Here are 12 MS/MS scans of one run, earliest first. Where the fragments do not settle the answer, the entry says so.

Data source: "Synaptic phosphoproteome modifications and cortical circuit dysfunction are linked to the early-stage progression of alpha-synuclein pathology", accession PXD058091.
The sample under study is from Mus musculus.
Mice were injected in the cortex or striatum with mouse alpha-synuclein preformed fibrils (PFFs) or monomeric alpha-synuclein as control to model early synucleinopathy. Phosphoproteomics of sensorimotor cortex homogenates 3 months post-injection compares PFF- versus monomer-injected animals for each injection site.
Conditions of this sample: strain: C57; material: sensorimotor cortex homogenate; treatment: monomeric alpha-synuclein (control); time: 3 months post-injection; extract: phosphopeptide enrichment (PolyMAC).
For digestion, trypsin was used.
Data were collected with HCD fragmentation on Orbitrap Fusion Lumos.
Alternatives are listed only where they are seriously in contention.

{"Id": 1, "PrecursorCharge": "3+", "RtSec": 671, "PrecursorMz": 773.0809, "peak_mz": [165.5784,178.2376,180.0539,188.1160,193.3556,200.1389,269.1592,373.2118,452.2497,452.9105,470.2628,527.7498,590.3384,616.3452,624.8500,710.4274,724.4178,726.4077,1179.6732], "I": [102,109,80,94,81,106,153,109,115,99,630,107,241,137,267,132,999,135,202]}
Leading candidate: no reliable match
Observed mass: 2316.221 Da

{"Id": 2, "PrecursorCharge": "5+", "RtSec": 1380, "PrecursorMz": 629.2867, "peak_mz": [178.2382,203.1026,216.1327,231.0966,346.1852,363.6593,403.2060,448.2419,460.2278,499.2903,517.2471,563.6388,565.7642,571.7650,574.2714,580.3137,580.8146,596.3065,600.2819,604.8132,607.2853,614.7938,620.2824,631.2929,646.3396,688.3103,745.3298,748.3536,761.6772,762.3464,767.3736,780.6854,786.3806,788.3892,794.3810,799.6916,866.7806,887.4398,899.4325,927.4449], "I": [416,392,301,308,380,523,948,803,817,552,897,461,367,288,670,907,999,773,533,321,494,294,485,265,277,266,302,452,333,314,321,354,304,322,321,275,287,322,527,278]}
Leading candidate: RAHT[Phospho]PTPGIYMGRPTHSGGGGGGGGGGGGGGGGGGR selected as M+1
Reliability: leaning, 75%
Also possible: RAHTPT[Phospho]PGIYMGRPTHSGGGGGGGGGGGGGGGGGGR selected as M+1 (doubtful, 10%)
These differ only in where the modification sits.
Observed mass: 3141.397 Da (M+1 peak)
Peak identities for the first candidate: 346.1852 -> y4, 403.2060 -> y5, 460.2278 -> y6, 517.2471 -> y7, 574.2714 -> y8, 631.2929 -> y9, 688.3103 -> y10, 745.3298 -> y11, 927.4449 -> b16²⁺, 761.6772 -> b23³⁺, 780.6854 -> b24³⁺, 799.6916 -> b25³⁺, 448.2419 -> b4-H3PO4, 646.3396 -> b6-H3PO4, 363.6593 -> b6-H2O²⁺

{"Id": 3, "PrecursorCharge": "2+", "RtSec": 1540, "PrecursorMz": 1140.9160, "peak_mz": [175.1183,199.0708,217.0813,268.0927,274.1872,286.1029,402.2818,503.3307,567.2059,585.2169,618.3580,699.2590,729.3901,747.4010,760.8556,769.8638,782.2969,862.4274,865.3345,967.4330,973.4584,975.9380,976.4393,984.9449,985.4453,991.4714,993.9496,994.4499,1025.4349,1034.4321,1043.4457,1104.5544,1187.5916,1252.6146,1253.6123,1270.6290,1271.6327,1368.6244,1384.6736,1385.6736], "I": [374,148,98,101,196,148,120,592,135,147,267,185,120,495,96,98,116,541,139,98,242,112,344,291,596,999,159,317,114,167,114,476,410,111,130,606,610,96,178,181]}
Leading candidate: ESS[Phospho]ES[Phospho]TNTT[Phospho]IEDEDTKVR
Reliability: doubtful, 30%
Also possible: ESS[Phospho]EST[Phospho]NTT[Phospho]IEDEDTKVR (doubtful, 20%); ESSES[Phospho]T[Phospho]NTT[Phospho]IEDEDTKVR (doubtful, 15%); ESS[Phospho]ESTNT[Phospho]T[Phospho]IEDEDTKVR (doubtful, 5%)
These differ only in where the modification sits.
Observed mass: 2279.817 Da
Peak identities for the first candidate: 175.1183 -> y1, 274.1872 -> y2, 402.2818 -> y3, 503.3307 -> y4, 618.3580 -> y5, 747.4010 -> y6, 862.4274 -> y7, 991.4714 -> y8, 1104.5544 -> y9, 217.0813 -> b2, 729.3901 -> y6-H2O, 973.4584 -> y8-H2O, 1187.5916 -> y10-H3PO4, 199.0708 -> b2-H2O, 286.1029 -> b3-H3PO4

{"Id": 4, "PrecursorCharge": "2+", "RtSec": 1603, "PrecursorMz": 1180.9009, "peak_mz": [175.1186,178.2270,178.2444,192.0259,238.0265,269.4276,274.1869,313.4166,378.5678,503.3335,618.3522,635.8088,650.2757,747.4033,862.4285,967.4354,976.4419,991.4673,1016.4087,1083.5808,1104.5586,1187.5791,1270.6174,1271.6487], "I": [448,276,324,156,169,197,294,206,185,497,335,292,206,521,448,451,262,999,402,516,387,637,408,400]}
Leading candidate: ES[Phospho]S[Phospho]ES[Phospho]TNTT[Phospho]IEDEDTKVR
Reliability: doubtful, 20%
Also possible: ES[Phospho]S[Phospho]EST[Phospho]NTT[Phospho]IEDEDTKVR (doubtful, 15%); ES[Phospho]SES[Phospho]T[Phospho]NTT[Phospho]IEDEDTKVR (doubtful, 15%); ESS[Phospho]ES[Phospho]T[Phospho]NTT[Phospho]IEDEDTKVR (doubtful, 15%)
These differ only in where the modification sits.
Observed mass: 2359.787 Da
Peak identities for the first candidate: 175.1186 -> y1, 274.1869 -> y2, 503.3335 -> y4, 618.3522 -> y5, 747.4033 -> y6, 862.4285 -> y7, 991.4673 -> y8, 1104.5586 -> y9, 1187.5791 -> y10-H3PO4

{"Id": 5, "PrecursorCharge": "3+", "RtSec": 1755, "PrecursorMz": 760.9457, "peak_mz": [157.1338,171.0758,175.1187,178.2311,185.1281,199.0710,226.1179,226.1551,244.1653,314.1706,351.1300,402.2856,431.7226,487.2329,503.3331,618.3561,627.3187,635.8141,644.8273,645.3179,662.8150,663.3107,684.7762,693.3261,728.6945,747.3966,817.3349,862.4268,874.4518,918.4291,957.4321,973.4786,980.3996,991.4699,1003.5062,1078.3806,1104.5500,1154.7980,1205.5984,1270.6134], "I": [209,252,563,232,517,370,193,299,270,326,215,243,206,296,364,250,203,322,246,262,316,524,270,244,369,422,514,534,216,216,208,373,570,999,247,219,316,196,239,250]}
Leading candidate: ES[Phospho]SES[Phospho]TNT[Phospho]TIEDEDTKVR
Reliability: doubtful, 20%
Also possible: ES[Phospho]SES[Phospho]T[Phospho]NTTIEDEDTKVR (doubtful, 10%); ES[Phospho]S[Phospho]ES[Phospho]TNTTIEDEDTKVR (doubtful, 10%); ESSES[Phospho]T[Phospho]NT[Phospho]TIEDEDTKVR (doubtful, 10%)
These differ only in where the modification sits.
Observed mass: 2279.815 Da
Peak identities for the first candidate: 175.1187 -> y1, 402.2856 -> y3, 503.3331 -> y4, 618.3561 -> y5, 747.3966 -> y6, 862.4268 -> y7, 431.7226 -> y7²⁺, 991.4699 -> y8, 1104.5500 -> y9, 1205.5984 -> y10, 487.2329 -> y8-H2O²⁺, 644.8273 -> y11-H3PO4²⁺, 199.0710 -> b2-H3PO4

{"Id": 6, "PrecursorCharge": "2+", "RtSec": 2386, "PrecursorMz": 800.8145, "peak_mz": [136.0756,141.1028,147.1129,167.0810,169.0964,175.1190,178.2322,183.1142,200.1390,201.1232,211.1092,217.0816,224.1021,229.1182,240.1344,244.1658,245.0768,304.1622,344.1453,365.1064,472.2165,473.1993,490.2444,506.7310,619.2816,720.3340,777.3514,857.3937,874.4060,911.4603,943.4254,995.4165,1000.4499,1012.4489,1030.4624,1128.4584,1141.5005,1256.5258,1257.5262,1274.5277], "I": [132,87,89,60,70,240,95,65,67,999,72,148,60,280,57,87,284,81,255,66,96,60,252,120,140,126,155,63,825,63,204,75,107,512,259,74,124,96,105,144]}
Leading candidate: DIDESS[Phospho]PGTEWER
Reliability: confident, 99%
Also possible: none in contention
Chemical formula: C63H94N17O30P; Observed mass: 1599.614 Da; Specificity: one end was not made by the enzyme
Peak identities: 175.1190 -> y1, 304.1622 -> y2, 490.2444 -> y3, 619.2816 -> y4, 720.3340 -> y5, 777.3514 -> y6, 874.4060 -> y7, 229.1182 -> b2, 344.1453 -> b3, 943.4254 -> y8-H3PO4, 472.2165 -> y8-H3PO4²⁺, 1030.4624 -> y9-H3PO4, 1274.5277 -> y11-H3PO4, 211.1092 -> b2-H2O, 201.1232 -> a2, 217.0816 -> int ES, 245.0768 -> int DE

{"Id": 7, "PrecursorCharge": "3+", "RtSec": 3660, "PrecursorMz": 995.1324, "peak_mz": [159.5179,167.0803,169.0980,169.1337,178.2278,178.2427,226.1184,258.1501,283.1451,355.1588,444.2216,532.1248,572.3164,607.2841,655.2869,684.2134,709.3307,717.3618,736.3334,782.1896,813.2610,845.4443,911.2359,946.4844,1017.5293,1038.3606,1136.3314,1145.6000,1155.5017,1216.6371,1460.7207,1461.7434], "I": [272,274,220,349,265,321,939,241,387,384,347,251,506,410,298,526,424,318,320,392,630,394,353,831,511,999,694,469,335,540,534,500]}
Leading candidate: S[Phospho]EPVKEEGSELEQPFAQATSSVGPDRK selected as M+1
Reliability: tentative, 55%
Also possible: SEPVKEEGS[Phospho]ELEQPFAQATSSVGPDRK selected as M+1 (doubtful, 35%)
These differ only in where the modification sits.
Observed mass: 2982.375 Da (M+1 peak)
Peak identities for the first candidate: 258.1501 -> y4²⁺, 572.3164 -> y5, 845.4443 -> y8, 946.4844 -> y9, 1017.5293 -> y10, 1145.6000 -> y11, 1216.6371 -> y12, 1460.7207 -> y14, 355.1588 -> int EQP, 444.2216 -> int QPFA

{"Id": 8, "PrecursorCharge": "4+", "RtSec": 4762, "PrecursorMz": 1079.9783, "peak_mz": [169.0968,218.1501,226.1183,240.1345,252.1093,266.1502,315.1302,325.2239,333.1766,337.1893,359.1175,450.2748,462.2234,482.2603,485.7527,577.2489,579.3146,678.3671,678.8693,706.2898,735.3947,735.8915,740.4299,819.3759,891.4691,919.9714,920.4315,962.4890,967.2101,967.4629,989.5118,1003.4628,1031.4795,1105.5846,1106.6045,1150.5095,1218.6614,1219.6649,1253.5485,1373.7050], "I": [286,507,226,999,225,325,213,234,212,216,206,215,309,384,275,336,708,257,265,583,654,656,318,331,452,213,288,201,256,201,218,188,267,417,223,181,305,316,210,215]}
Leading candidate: not identified
Observed mass: 4315.884 Da

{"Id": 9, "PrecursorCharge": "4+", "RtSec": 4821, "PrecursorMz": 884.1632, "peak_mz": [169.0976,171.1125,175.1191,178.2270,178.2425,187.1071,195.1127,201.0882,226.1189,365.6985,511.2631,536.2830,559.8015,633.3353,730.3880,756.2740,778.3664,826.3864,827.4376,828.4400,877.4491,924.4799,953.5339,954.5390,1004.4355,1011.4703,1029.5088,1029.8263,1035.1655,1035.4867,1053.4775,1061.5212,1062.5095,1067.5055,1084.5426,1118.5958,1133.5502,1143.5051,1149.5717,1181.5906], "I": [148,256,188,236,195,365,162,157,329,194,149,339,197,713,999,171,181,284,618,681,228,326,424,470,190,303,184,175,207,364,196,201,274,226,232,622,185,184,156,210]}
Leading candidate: no peptide assigned
Observed mass: 3532.624 Da

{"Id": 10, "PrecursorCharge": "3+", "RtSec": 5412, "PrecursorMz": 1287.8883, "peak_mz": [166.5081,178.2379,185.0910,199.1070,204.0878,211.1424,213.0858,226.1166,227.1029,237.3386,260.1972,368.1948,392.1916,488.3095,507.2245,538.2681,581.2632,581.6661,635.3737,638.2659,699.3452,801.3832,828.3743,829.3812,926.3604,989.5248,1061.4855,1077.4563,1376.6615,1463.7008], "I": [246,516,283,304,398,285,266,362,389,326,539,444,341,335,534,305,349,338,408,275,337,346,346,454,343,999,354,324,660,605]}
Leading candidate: unknown
Observed mass: 3860.643 Da

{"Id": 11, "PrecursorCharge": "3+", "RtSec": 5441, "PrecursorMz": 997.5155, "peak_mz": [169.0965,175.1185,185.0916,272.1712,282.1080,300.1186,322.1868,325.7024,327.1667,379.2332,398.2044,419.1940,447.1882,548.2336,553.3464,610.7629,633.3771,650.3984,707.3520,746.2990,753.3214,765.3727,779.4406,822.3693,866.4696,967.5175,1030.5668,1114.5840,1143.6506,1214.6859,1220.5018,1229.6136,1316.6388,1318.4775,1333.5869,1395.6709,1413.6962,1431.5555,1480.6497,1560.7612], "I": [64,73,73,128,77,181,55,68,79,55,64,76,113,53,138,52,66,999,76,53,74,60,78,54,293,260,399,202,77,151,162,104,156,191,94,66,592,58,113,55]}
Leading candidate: QT[Phospho]VNRGPGLGSTQGQTIALPAQGLIEFR selected as M+1
Reliability: doubtful, 20%
Also possible: QTVNRGPGLGS[Phospho]TQGQTIALPAQGLIEFR selected as M+1 (doubtful, 15%); QTVNRGPGLGSTQGQT[Phospho]IALPAQGLIEFR selected as M+1 (doubtful, 15%); QTVNRGPGLGST[Phospho]QGQTIALPAQGLIEFR selected as M+1 (doubtful, 10%)
These differ only in where the modification sits.
Observed mass: 2989.525 Da (M+1 peak)
Peak identities for the first candidate: 175.1185 -> y1, 322.1868 -> y2, 1030.5668 -> y9, 1143.6506 -> y10, 1214.6859 -> y11

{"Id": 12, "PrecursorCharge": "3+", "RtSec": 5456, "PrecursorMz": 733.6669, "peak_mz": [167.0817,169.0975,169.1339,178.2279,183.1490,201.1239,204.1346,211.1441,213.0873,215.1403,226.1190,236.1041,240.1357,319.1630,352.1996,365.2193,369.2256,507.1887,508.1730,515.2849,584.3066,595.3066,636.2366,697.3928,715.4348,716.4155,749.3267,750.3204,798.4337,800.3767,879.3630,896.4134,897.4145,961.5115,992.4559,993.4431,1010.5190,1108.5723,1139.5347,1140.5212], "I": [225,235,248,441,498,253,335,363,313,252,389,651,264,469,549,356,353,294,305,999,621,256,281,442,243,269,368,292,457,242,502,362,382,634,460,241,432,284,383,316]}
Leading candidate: DKPMYDEIFYTLS[Phospho]PVDGK selected as M+1
Reliability: confident, 99%
Also possible: none in contention
Chemical formula: C97H145N20O34PS; Observed mass: 2197.979 Da (M+1 peak)
Peak identities: 204.1346 -> y2, 319.1630 -> y3, 515.2849 -> y5, 896.4134 -> y8, 750.3204 -> b6, 879.3630 -> b7, 992.4559 -> b8, 1139.5347 -> b9, 584.3066 -> y6-H3PO4, 697.3928 -> y7-H3PO4, 798.4337 -> y8-H3PO4, 961.5115 -> y9-H3PO4, 1108.5723 -> y10-H3PO4, 226.1190 -> b2-H2O, 215.1403 -> int TL, 636.2366 -> int PMYDE, 749.3267 -> int PMYDEI, 897.4145 -> y8 M+1